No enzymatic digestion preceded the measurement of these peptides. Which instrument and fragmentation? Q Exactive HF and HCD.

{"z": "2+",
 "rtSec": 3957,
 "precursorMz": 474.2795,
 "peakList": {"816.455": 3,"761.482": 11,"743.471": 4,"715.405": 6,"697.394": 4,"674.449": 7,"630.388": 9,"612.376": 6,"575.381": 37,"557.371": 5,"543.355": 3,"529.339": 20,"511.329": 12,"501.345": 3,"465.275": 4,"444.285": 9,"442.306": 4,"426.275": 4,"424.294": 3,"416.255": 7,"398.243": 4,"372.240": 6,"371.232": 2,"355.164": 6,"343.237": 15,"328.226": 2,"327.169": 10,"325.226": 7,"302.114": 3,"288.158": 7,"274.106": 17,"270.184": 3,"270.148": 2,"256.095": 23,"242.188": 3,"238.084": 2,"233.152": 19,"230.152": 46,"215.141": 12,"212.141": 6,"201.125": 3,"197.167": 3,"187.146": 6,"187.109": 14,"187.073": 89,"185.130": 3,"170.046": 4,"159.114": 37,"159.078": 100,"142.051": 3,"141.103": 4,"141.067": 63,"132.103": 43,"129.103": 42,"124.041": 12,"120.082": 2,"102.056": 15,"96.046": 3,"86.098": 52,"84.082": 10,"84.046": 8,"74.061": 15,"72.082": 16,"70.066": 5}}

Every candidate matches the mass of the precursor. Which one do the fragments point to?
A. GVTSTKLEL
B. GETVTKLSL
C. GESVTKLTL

Final answer: C, GESVTKLTL. In terms of matched b and y ions, the counts are 2 for A, 4 for B and 9 for C.

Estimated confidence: high, 99%
What each peak is: y1 (132.10) | y2 (233.15) | y5 (575.38) | y6 (674.45) | y7 (761.48) | b2 (187.07) | b3 (274.11) | b7 (715.41) | b8 (816.46) | y2-H2O (215.14) | y3-H2O (328.23) | y5-H2O (557.37) | y7-H2O (743.47) | y7-H2O++ (372.24) | b3-H2O (256.10) | b4-H2O (355.16) | b7-H2O (697.39) | a2 (159.08) | precursor-H2O++ (465.28) | internal-SV-CO (159.11) | internal-SV (187.11) | internal-VT (201.13) | internal-TK-H2O (212.14) | internal-TK (230.15) | internal-KL (242.19) | internal-SVT-H2O (270.15) | internal-SVT (288.16) | internal-TKL-H2O (325.23) | internal-TKL (343.24) | internal-SVTK (416.26) | internal-VTKL (442.31) | internal-TKLT (444.29) | imm V (72.08) | imm T (74.06) | imm E-H2O (84.05) | imm K-NH3 (84.08) | imm L/I (86.10) | imm E (102.06)